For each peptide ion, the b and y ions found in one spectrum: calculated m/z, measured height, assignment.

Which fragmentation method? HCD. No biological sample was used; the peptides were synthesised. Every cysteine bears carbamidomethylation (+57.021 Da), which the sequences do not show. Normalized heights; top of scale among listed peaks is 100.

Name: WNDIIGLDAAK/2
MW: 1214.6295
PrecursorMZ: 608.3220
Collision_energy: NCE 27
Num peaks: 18
147.113 5 y1
218.150 4 y2
289.187 10 y3
301.130 20 b2
344.205 1 y7++
404.214 13 y4
416.156 34 b3
517.298 6 y5
529.241 14 b4
574.320 82 y6
642.325 3 b5
687.404 100 y7
699.346 1 b6
800.488 32 y8
812.430 1 b7
915.515 73 y9
1029.557 41 y10
1069.531 2 b10

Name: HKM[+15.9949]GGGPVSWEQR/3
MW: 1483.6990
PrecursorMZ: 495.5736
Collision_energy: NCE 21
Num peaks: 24
175.119 4 y1
266.161 2 b2
292.634 2 b6++
303.178 21 y2
309.653 9 y4++
341.160 25 b7++
353.169 18 y5++
390.695 86 b8++
432.220 28 y3
434.211 29 b9++
451.230 16 y7++
527.240 13 b5
527.250 13 b10++
584.261 13 b6
591.772 21 b11++
610.280 4 y11++
618.299 39 y4
655.801 3 b12++
674.327 5 y12++
705.331 100 y5
780.382 10 b8
804.400 16 y6
867.414 5 b9
901.453 4 y7

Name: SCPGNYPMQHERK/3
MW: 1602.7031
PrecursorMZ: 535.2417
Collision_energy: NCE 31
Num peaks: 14
147.113 5 y1
248.070 23 b2
303.214 3 y2
432.257 2 y3
463.237 3 y7++
544.769 2 y8++
569.315 3 y4
601.790 4 y9++
630.301 12 y10++
678.828 100 y11++
697.374 1 y5
828.414 2 y6
925.467 22 y7
1088.531 2 y8

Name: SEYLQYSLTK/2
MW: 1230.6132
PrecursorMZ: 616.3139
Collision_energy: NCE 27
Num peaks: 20
147.113 8 y1
217.082 98 b2
248.160 15 y2
361.245 9 y3
370.203 3 y6++
380.145 65 b3
426.745 3 y7++
448.277 25 y4
493.229 10 b4
508.277 21 y8++
572.798 1 y9++
611.340 61 y5
621.288 4 b5
739.398 98 y6
784.351 2 b6
852.483 83 y7
871.383 1 b7
1015.546 100 y8
1085.515 1 b9
1144.589 1 y9

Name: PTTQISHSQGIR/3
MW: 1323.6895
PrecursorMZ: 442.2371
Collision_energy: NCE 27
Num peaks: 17
175.119 11 y1
199.108 19 b2
345.224 7 y3
349.191 12 y6++
383.198 9 b7++
392.707 10 y7++
428.214 12 b4
449.249 15 y8++
473.283 9 y4
513.278 17 y9++
560.315 26 y5
563.802 100 y10++
575.796 9 b11++
614.326 97 y11++
697.374 15 y6
784.406 30 y7
897.490 14 y8

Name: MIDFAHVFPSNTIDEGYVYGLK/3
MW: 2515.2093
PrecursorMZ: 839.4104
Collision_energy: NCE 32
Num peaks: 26
147.113 12 y1
245.132 14 b2
260.197 8 y2
317.218 23 y3
358.165 2 b6++
360.159 11 b3
407.699 2 b7++
480.282 42 y4
573.276 5 b10++
579.350 16 y5
680.821 10 b12++
715.323 26 b6
742.413 11 y6
778.386 5 y14++
799.435 33 y7
814.392 38 b7
928.477 30 y8
961.460 58 b8
1043.504 100 y9
1145.545 7 b10
1156.589 22 y10
1257.636 7 y11
1259.588 10 b11
1360.635 8 b12
1458.711 3 y13
1555.764 5 y14

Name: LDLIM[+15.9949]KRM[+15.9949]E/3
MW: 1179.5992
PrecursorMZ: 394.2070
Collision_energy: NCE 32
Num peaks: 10
148.060 38 y1
229.118 100 b2
342.202 24 b3
363.667 23 y5++
420.209 26 y6++
476.751 23 y7++
534.265 49 y8++
579.292 35 y4
726.327 55 y5
839.411 15 y6

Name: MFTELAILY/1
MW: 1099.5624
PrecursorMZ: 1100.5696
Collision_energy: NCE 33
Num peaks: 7
279.116 31 b2
295.165 12 y2
380.164 31 b3
509.206 41 b4
622.291 52 b5
693.328 100 b6
806.412 20 b7

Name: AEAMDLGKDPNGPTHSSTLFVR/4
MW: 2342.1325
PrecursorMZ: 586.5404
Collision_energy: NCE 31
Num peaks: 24
175.119 27 y1
201.087 100 b2
272.124 38 b3
421.256 6 y3
471.581 7 y13+++
473.759 19 y8++
552.622 7 y15+++
571.629 17 y16+++
572.809 11 y10++
601.320 27 y11++
609.323 38 y17+++
647.666 51 y18+++
658.341 12 y12++
691.346 43 y19+++
706.868 99 y13++
715.025 80 y20+++
722.420 19 y6
758.039 6 y21+++
764.381 43 y14++
809.452 36 y7
828.429 14 y15++
856.939 55 y16++
913.481 10 y17++
946.510 13 y8

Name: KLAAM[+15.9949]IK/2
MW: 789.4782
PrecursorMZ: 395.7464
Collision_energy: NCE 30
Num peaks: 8
147.113 54 y1
242.186 4 b2
260.197 15 y2
407.232 6 y3
478.269 18 y4
531.296 6 b5
549.307 100 y5
662.391 76 y6

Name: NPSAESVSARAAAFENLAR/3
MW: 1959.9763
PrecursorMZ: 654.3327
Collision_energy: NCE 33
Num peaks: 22
175.119 16 y1
212.103 20 b2
246.156 2 y2
299.135 3 b3
370.172 2 b4
375.201 1 y6++
473.283 11 y4
499.215 2 b5
559.807 3 y10++
595.325 8 y11++
602.326 8 y5
638.841 63 y12++
688.376 35 y13++
731.892 93 y14++
749.394 10 y6
796.413 68 y15++
820.431 8 y7
831.932 93 y16++
875.448 100 y17++
891.468 5 y8
923.974 11 y18++
962.505 6 y9